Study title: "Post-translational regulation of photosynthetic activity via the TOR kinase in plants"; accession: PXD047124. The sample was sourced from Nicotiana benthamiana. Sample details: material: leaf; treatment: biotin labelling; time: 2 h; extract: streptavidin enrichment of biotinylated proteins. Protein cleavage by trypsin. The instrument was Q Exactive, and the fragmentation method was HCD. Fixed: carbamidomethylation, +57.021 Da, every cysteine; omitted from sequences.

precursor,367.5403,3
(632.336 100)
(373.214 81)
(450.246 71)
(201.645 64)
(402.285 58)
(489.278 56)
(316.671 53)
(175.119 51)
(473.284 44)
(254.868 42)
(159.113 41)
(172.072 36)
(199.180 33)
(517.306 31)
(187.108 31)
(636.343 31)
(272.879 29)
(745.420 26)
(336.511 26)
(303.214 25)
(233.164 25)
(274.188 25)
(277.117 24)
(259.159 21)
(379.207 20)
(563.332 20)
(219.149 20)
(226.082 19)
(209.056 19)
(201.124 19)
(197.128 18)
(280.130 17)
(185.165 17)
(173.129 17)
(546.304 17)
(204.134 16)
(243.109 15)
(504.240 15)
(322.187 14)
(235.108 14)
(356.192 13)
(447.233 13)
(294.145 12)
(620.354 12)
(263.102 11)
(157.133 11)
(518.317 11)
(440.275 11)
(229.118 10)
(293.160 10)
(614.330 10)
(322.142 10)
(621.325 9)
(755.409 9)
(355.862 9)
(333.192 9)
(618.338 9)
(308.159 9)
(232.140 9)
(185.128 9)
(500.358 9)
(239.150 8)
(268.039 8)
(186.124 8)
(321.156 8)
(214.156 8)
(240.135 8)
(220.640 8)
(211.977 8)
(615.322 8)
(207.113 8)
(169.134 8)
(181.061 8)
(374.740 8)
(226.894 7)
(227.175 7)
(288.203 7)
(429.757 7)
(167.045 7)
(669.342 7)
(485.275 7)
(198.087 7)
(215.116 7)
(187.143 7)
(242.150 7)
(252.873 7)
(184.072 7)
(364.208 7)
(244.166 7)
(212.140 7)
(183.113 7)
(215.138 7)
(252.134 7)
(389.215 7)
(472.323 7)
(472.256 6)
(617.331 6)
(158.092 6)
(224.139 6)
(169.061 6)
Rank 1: NQLIDDVRK
ID confidence: 0.99
Other possibilities: nothing close
Modified residues: none
Molecular formula: C46H81N15O16
Error: +0.5 ppm
Explained intensity: 31%
Cleavages seen: 6 of 8
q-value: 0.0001
Precursor neutral mass: 1099.599 Da
Assignments: 201.645 y3++; 215.116 a2; 226.082 b2-NH3; 243.109 b2; 259.159 y4++; 303.214 y2; 308.159 y5-NH3++; 316.671 y5++; 356.192 b3; 364.208 y6-H2O++; 373.214 y6++; 402.285 y3; 429.757 y7++; 485.275 y8-NH3++; 517.306 y4; 614.330 y5-H2O; 632.336 y5; 745.420 y6